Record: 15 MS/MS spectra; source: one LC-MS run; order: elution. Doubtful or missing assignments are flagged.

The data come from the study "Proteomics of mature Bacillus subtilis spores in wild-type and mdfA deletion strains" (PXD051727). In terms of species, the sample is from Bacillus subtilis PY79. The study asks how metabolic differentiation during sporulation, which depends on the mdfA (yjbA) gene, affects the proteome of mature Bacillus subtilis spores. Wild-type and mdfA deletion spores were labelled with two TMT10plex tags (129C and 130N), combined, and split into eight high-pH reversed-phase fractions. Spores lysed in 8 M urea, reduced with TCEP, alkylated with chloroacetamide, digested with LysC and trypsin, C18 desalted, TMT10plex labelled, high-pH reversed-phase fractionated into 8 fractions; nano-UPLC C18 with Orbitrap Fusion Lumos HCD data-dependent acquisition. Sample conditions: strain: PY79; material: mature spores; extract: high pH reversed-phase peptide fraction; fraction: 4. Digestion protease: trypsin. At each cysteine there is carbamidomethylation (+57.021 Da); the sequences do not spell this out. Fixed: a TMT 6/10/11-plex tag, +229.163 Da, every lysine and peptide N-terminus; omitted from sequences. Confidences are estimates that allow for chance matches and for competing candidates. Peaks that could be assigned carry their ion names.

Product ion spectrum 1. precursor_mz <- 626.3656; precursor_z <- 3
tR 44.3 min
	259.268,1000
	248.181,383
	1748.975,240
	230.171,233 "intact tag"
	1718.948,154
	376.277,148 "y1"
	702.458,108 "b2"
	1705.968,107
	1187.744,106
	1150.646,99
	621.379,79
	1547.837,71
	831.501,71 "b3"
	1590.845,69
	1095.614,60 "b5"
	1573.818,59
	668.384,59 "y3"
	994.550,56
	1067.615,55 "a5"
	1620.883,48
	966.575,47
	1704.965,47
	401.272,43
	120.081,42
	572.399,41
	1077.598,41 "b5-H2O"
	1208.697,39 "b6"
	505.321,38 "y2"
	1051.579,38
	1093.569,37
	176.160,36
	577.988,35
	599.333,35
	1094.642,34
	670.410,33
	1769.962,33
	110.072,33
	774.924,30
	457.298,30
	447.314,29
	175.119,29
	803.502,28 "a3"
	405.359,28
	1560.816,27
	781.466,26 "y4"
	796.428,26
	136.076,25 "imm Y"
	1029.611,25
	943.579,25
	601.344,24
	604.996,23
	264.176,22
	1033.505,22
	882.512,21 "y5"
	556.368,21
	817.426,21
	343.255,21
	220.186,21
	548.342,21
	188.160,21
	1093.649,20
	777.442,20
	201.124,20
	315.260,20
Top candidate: KDEYTLYEK via the M+1 peak (0.99)

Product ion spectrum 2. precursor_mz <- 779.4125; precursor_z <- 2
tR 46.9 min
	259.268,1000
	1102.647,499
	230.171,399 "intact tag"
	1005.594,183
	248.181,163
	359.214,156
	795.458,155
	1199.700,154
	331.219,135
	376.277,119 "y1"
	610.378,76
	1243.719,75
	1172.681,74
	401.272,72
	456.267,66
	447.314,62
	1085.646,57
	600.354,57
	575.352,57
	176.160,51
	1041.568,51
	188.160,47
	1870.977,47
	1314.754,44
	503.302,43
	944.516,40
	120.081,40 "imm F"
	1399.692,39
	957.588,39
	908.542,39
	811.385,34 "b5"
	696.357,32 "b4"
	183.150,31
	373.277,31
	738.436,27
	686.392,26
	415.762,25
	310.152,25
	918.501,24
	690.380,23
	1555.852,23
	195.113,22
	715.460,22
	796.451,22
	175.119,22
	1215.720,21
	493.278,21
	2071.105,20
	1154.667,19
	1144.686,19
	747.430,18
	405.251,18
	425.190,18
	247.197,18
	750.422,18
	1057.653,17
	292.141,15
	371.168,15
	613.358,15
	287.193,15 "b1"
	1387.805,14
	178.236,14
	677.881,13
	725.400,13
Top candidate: GFFDDQNQK via the M+1 peak (0.30) or none of these (0.70)

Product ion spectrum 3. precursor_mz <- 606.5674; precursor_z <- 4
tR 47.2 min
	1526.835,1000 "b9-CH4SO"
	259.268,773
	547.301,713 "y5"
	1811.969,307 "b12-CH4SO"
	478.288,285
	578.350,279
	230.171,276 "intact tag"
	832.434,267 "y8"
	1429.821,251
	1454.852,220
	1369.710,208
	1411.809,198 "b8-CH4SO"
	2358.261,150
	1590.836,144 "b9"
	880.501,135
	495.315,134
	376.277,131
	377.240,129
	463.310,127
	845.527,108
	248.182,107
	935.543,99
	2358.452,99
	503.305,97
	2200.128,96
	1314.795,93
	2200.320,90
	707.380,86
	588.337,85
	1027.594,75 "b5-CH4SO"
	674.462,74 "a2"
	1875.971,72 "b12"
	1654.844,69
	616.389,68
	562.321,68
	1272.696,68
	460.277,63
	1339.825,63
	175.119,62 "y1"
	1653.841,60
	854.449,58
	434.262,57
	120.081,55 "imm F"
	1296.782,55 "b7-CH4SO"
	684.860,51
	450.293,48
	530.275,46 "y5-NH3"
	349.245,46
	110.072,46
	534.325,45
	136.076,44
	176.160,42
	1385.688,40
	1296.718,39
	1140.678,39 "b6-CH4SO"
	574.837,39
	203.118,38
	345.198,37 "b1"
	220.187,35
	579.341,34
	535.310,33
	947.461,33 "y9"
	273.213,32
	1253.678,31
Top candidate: DKM(+15.99)NQLRDN(+0.98)GIDPFGAR via the M+1 peak (0.70) or none of these (0.30)

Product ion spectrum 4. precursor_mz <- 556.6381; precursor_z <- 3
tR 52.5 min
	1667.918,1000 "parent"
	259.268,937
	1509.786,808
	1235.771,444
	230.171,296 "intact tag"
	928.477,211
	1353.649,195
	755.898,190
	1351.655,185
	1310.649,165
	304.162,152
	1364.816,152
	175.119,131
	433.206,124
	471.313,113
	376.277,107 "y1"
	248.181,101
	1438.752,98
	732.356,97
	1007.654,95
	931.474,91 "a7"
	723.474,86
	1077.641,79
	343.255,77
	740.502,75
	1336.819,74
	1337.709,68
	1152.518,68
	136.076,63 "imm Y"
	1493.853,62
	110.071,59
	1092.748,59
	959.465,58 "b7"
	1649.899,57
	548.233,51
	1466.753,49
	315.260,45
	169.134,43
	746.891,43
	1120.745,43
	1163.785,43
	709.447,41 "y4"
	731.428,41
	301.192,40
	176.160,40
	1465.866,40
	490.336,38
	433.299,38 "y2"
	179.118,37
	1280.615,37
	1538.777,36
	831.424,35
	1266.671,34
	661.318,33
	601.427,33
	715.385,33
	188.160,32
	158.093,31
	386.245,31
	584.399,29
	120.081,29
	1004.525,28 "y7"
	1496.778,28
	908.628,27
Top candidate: TAYVGSELYGK and a sodium ion in place of a proton (+21.982 Da), position not fixed by the fragments (0.40) or none of these (0.60)

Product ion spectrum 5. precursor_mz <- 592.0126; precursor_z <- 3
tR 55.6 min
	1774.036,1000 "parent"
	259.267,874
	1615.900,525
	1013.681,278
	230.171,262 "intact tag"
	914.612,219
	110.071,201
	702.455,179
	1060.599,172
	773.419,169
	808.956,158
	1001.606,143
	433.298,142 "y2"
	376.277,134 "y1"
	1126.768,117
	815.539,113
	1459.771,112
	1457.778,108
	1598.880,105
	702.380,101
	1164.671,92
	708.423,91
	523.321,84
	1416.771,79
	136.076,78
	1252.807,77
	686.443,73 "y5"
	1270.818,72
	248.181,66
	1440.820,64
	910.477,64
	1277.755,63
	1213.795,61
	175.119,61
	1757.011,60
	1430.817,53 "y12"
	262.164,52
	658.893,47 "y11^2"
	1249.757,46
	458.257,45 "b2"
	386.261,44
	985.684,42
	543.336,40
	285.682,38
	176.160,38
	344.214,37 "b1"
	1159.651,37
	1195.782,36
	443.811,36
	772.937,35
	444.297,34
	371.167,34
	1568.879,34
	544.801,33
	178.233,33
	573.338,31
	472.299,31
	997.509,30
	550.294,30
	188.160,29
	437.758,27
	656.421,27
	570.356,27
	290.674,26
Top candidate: NNPVLIGEPGVGK with a sodium ion in place of a proton (+21.982 Da); the site is not settled (0.40) or none of these (0.60)

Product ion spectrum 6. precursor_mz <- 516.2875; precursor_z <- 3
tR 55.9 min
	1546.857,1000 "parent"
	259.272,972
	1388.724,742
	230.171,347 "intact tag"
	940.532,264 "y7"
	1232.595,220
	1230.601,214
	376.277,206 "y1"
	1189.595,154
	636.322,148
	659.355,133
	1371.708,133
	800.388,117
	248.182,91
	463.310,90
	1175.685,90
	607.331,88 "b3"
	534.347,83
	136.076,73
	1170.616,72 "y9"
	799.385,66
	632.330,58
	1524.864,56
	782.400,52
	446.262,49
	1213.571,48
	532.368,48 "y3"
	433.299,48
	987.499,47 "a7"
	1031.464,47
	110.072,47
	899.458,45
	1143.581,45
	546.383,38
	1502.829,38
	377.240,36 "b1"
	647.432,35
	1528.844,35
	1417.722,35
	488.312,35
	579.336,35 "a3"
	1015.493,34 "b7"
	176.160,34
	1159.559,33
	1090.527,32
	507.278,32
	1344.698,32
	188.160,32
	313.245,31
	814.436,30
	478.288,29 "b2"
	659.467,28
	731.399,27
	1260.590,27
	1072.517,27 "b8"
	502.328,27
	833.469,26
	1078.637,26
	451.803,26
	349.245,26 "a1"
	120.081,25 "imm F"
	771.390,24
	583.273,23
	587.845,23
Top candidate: FTESGLEGVK + a sodium ion in place of a proton (+21.982 Da) (site open) (0.40) or none of these (0.60)

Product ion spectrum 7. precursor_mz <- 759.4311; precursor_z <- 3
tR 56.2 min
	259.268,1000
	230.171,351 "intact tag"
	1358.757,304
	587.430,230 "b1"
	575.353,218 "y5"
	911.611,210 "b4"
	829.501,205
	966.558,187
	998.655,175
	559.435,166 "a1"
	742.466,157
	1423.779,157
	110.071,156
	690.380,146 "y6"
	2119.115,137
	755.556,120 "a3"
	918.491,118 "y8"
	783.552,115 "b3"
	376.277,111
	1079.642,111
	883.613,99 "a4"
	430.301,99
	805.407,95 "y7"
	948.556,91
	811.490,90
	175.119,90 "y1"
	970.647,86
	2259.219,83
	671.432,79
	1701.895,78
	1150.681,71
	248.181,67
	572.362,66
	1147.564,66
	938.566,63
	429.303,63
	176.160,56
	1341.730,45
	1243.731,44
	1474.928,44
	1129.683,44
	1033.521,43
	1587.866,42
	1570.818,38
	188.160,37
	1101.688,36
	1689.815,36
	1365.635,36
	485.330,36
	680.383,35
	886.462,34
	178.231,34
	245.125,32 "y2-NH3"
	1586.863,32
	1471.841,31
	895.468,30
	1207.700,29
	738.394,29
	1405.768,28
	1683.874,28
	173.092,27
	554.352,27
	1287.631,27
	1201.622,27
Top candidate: KPVQSM(+15.99)NVIDDSIISR (0.75) or none of these (0.25)

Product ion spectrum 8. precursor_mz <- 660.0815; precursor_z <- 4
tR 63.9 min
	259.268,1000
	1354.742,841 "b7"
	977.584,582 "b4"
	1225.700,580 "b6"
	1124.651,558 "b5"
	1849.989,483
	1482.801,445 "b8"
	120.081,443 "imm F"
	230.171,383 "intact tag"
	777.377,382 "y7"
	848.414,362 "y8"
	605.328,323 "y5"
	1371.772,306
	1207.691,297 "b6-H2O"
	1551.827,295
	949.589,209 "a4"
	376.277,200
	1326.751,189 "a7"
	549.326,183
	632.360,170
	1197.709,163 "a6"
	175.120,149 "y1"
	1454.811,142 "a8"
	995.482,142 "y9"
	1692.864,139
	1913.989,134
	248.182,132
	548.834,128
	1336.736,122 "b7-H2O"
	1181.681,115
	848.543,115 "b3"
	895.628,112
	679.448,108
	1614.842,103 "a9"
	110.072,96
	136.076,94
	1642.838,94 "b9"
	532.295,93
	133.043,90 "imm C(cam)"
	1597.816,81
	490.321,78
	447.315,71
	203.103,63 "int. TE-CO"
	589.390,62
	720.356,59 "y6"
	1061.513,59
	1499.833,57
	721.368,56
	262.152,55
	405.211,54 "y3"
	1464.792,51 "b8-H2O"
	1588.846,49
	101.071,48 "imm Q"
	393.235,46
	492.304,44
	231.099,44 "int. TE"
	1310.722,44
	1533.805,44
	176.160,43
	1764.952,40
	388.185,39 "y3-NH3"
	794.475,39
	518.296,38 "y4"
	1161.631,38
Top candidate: KFNEFTEQCFAGN(+0.98)SLTER (0.99)

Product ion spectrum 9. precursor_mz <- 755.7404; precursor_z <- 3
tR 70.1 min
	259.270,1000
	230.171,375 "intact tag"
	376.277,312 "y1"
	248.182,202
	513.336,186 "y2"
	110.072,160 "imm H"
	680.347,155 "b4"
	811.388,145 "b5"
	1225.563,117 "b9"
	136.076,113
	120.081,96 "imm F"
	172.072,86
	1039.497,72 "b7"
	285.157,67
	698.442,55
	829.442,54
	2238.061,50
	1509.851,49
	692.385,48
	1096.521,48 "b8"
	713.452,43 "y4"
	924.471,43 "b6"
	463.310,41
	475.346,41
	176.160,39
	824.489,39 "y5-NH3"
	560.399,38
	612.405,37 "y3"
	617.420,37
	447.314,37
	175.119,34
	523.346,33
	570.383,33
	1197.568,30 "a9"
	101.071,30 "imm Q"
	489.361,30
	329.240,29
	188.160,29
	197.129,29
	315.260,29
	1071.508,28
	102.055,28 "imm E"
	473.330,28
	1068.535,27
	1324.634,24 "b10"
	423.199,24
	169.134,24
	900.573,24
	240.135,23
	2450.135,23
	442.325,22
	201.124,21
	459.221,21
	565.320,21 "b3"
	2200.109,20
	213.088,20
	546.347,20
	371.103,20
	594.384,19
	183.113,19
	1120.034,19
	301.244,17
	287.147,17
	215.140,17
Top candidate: TSFDMIDGEVVQTVHK via the M+1 peak (0.99)

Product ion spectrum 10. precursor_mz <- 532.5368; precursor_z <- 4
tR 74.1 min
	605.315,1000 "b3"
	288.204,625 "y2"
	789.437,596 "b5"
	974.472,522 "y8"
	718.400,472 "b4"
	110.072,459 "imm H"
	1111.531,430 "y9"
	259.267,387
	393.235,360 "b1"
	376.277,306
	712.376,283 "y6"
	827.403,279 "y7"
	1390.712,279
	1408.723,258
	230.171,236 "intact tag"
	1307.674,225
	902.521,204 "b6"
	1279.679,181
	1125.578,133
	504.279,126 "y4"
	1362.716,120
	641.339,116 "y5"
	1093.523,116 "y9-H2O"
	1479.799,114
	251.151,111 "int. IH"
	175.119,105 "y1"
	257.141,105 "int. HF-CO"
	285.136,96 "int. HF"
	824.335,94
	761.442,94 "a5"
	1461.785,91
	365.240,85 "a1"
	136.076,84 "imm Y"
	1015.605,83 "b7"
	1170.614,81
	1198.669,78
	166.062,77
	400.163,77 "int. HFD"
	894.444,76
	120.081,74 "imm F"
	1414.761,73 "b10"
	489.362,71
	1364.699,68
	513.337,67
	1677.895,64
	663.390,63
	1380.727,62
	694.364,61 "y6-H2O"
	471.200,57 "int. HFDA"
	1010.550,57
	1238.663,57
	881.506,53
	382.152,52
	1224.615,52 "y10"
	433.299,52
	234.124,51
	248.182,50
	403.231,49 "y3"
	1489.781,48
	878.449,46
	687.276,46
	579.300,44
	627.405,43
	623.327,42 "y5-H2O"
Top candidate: YPDLAIIHFDAHTDLR via the M+1 peak (0.99)

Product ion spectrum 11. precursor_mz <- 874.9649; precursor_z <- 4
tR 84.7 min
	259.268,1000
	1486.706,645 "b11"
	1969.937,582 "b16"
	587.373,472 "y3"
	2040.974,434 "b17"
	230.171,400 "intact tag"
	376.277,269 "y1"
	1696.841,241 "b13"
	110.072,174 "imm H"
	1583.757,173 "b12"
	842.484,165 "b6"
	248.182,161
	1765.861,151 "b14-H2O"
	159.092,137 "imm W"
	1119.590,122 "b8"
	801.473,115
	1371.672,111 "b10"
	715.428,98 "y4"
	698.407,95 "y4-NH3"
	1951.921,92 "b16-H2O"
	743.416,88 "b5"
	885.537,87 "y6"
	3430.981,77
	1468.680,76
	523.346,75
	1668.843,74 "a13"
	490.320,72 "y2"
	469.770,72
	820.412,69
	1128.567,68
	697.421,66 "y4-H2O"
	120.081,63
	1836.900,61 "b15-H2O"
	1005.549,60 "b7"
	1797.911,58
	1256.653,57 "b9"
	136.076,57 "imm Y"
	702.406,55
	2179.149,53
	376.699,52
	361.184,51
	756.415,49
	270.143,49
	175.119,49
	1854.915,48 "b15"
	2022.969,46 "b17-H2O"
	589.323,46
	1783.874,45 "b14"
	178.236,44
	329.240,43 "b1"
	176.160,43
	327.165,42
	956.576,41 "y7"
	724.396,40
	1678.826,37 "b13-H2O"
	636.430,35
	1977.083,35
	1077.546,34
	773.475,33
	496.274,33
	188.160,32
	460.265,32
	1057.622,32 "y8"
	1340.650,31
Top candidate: VEEGVVYNHDDPISADAIVWTAGIQPNK via the M+1 peak (0.99)

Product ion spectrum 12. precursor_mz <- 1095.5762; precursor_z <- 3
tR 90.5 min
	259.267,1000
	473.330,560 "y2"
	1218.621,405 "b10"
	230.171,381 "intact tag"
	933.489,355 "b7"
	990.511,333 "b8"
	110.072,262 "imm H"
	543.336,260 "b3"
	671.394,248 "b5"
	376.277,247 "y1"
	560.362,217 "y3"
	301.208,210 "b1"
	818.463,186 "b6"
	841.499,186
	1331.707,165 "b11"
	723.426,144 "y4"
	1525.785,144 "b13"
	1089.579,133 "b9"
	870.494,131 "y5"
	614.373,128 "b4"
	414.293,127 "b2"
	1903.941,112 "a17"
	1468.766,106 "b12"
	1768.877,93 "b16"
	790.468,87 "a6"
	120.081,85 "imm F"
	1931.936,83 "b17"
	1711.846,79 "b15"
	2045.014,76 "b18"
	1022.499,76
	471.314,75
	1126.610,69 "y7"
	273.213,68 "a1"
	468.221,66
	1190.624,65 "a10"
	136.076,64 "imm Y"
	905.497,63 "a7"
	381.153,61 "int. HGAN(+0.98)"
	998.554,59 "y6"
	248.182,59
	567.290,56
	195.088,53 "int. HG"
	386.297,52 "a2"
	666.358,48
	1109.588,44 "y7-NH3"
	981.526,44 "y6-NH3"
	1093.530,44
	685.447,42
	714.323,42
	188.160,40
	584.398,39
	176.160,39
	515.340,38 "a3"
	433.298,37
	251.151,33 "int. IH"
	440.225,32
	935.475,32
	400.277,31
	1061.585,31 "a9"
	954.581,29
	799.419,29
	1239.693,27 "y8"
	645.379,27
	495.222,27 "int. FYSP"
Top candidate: AIEAGFDGVEIHGAN(+0.98)GYLIQQFYSPK via the M+1 peak (0.90)

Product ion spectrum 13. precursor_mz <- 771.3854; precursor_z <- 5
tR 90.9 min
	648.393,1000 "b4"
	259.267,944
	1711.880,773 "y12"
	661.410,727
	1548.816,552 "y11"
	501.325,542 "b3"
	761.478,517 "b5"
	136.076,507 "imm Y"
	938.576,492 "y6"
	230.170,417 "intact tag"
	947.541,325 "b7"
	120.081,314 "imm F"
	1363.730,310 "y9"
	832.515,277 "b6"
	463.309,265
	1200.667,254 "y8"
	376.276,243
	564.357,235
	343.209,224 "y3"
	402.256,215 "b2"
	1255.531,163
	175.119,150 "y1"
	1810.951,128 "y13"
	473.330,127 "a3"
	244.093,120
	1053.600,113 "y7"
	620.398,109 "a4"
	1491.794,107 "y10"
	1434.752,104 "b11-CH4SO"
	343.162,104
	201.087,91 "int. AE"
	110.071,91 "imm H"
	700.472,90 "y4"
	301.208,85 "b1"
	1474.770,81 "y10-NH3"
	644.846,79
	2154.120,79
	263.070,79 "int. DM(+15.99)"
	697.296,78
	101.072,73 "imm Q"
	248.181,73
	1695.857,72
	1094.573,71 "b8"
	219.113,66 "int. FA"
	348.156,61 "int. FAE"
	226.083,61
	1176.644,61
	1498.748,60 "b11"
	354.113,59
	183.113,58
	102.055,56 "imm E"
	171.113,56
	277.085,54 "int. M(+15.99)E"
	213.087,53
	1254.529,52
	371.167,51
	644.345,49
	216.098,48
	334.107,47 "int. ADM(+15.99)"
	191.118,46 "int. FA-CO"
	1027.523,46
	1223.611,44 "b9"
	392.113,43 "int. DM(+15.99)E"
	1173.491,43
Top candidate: ATVFIADM(+15.99)EQFAEVN(+0.98)EVYGQYFDTHKPAR via the M+1 peak (0.65) or ATVFIADM(+15.99)EQ(+0.98)FAEVNEVYGQYFDTHKPAR via the M+1 peak (0.25)

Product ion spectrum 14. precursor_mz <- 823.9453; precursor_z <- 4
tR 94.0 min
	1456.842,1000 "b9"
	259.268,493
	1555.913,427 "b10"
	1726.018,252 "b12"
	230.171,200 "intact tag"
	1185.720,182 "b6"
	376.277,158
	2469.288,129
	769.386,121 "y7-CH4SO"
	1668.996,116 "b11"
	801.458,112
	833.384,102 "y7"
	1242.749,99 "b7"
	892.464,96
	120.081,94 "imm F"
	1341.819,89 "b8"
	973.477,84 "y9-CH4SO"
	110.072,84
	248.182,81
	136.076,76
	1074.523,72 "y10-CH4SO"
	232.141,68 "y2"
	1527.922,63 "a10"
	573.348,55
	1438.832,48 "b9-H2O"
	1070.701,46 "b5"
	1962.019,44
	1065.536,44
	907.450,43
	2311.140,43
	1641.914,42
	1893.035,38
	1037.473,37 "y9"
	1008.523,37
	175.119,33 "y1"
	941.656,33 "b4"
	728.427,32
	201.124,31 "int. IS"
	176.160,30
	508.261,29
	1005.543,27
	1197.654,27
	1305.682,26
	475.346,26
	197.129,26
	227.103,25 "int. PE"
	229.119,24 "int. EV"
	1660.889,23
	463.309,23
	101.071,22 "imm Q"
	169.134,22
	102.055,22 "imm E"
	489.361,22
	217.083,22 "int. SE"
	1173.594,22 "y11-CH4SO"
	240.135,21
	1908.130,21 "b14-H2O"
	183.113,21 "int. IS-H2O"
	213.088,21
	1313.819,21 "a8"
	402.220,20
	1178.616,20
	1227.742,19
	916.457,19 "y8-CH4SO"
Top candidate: KLLQEN(+0.98)GVDVIGISEVTGFPEIM(+15.99)DGR via the M+1 peak (0.80) or none of these (0.20)

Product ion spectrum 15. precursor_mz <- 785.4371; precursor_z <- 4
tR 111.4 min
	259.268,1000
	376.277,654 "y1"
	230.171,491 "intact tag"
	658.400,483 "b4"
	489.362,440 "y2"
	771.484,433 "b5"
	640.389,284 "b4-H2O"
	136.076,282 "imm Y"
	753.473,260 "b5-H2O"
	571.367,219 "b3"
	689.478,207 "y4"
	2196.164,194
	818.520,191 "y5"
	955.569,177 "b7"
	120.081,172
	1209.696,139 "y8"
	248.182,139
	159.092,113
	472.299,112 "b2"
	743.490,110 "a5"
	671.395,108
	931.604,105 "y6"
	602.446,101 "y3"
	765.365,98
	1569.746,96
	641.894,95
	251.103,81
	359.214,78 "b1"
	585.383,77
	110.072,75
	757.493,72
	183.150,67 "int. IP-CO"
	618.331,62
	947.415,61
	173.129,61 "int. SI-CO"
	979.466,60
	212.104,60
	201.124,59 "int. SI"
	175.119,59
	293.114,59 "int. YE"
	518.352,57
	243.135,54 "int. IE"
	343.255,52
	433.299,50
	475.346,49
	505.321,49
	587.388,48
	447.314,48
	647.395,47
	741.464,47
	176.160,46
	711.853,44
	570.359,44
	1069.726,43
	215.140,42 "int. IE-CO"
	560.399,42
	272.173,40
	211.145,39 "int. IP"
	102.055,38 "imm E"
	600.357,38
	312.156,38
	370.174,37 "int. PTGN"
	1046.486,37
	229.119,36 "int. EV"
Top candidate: ELVSIPSPTGNTYEVIN(+0.98)YIESLLK (0.85) or none of these (0.15)